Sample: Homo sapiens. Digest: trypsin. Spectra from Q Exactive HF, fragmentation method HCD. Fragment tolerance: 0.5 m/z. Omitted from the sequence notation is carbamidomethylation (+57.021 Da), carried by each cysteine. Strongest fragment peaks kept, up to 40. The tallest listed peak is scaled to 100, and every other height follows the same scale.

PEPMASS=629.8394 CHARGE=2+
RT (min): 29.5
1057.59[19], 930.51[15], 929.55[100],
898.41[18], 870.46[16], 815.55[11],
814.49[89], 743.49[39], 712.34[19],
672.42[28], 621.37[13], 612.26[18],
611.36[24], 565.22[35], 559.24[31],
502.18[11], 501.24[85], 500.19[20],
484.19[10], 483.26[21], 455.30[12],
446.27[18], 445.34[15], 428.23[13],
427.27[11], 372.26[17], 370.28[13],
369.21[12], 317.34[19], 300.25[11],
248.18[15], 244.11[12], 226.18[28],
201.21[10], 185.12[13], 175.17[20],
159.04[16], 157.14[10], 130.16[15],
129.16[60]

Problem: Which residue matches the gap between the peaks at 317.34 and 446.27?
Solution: Between the peaks lies a gap of 128.93, matching glutamate (E), for which the residue mass is 129.04.

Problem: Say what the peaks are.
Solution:
ion	m/z
y1-H2O	157.14
y1	175.17
b2-NH3	185.12
y3-NH3	300.25
y3	317.34
y7 2+	372.26
b4-H2O	427.27
b4-NH3 or y4-H2O	428.23
b4	445.34
y4	446.27
y5	559.24
y6	672.42
y7	743.49
y8	814.49
y8 M+1	815.55
y9	929.55
y9 M+1	930.51
y10	1057.59

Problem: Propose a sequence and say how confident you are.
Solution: SNKDAALLEAAR (prob. 99%)

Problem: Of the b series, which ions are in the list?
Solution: b4.

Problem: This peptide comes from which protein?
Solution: Mitochondrial disaggregase (CLPB, Q9H078), residues 132 to 143.